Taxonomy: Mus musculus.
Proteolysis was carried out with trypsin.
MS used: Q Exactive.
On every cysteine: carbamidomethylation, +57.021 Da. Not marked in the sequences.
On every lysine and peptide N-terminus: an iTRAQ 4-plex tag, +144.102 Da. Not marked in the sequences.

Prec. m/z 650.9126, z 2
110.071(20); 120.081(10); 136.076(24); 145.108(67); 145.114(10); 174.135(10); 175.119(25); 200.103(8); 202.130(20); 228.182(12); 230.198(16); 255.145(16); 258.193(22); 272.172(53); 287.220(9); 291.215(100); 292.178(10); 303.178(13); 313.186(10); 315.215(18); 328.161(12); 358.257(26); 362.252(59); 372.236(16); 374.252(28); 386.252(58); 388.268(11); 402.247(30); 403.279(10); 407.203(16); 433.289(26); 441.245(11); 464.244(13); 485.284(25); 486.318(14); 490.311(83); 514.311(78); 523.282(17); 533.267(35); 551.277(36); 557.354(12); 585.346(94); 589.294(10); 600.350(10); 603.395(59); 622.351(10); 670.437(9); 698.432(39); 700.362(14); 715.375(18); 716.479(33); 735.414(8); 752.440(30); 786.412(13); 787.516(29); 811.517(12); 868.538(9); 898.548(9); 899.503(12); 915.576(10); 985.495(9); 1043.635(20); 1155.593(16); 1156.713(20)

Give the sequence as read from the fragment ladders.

Precursor (2+) at m/z 650.9126: neutral mass 1299.811 Da.

Stepping through the y ions from the C-terminus, beginning from water plus a proton (19.018):
y1 291.215: +272.197 = K(+144.10)
y2 362.252: +71.037 = A
y3 433.289: +71.037 = A
y4 490.311: +57.022 = G
y5 603.395: +113.084 = L/I
y6 716.479: +113.084 = L/I
y7 787.516: +71.037 = A
y8 915.576: +128.060 = Q
y ion 1043.635: +128.059 = a gap, perhaps Q, or A + G
From the final y ion to the whole peptide (MH+): 257.18 = L/I with the terminal +144.10

b series (read from the N-terminus; start 1.007, a proton):
b1 258.193: +257.186 = L/I with the terminal +144.10
b2 315.215: +57.022 = G
b3 386.252: +71.037 = A
b4 514.311: +128.059 = Q
b5 585.346: +71.035 = A
b6 698.432: +113.086 = L/I
b7 811.517: +113.085 = L/I
b8 868.538: +57.021 = G
Whole peptide (MH+, less water) minus the last b ion: 414.27 = an unassigned stretch

matched_peptide = LGAQALLGAAK; calculated_mass = 1299.812 Da. The mass differences alone cannot distinguish L from I.

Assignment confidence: 0.99
Peaks accounted for: 145.108: tag ion, 200.103: int(AQ), 230.198: a1, 258.193: b1, 287.220: a2, 291.215: y1, 313.186: int(QAL), 315.215: b2, 328.161: int(GAQA), 358.257: a3, 362.252: y2, 386.252: b3, 433.289: y3, 486.318: a4, 490.311: y4, 514.311: b4, 557.354: a5, 585.346: b5, 603.395: y5, 670.437: a6, 698.432: b6, 716.479: y6, 787.516: y7, 811.517: b7, 868.538: b8, 898.548: y8-NH3, 915.576: y8, 1043.635: y10